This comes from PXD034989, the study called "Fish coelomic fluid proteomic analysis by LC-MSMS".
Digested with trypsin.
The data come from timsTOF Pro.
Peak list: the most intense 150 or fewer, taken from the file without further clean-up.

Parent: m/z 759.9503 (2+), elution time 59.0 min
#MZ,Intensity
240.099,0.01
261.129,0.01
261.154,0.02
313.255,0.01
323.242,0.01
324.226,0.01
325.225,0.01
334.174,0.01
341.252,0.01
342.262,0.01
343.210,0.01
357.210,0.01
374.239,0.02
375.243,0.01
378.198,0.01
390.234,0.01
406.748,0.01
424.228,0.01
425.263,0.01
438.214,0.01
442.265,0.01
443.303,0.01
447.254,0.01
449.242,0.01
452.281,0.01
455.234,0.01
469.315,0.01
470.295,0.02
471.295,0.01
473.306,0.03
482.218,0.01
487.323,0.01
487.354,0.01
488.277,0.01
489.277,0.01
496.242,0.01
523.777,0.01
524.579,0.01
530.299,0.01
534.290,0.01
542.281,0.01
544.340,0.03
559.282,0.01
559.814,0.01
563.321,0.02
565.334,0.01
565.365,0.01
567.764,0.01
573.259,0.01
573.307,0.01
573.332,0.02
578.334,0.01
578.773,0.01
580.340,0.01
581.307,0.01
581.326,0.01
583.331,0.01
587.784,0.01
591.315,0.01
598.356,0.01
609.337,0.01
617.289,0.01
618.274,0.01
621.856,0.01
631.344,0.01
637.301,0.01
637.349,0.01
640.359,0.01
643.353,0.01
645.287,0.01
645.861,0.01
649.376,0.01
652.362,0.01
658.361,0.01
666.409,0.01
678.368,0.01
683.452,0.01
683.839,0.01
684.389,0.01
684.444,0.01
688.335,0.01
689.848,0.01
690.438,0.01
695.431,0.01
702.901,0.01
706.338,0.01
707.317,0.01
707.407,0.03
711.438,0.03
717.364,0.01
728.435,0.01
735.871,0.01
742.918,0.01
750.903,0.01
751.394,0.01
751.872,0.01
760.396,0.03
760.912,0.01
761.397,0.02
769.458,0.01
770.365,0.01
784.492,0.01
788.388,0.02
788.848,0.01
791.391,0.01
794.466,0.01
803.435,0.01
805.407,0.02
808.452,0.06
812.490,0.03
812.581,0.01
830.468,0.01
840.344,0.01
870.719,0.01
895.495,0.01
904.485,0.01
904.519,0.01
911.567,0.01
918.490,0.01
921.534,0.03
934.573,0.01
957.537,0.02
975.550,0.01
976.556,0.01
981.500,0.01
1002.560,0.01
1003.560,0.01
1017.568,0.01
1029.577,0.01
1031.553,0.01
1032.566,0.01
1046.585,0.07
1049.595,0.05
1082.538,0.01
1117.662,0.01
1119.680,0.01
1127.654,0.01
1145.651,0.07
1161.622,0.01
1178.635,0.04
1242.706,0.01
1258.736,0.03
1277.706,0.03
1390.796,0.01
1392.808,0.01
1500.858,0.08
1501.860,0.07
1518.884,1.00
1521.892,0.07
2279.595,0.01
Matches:
#1 KLVEQLTYAVLNK, probability 99%
PTMs: none
Molecular formula: C70H119N17O20
Calculated mass: 1517.8817 Da
Intensity explained: 69%
Measured neutral mass: 1517.886 Da
Residues whose order the peaks leave open: N12-K13
Fragment assignments: y2 261.154, a3 313.255, b3-H2O 323.242, b3-NH3 324.226, int YAV 334.174, b3 341.252, y3-NH3 357.210, y3 374.239, int LTY 378.198, b7^2+ 406.748, int LTYA 449.242, b4-H2O 452.281, b4 470.295, y4 473.306, b8^2+ 488.277, y5 544.340, b10^2+ 573.332, b5-H2O 580.340, y10-NH3^2+ 581.307, b5-NH3 581.326, b5 598.356, y6 707.407, b6 711.438, a7 784.492, b7-H2O 794.466, y7 808.452, b7 812.490, y8-NH3 904.519, y8 921.534, b8-H2O 957.537, b8 975.550, b8 M+1 976.556, y9-NH3 1032.566, b9 1046.585, y9 1049.595, a10 1117.662, b10 1145.651, y10-NH3 1161.622, y10 1178.635, b11 1258.736, y11 1277.706, y12 1390.796, precursor 1518.884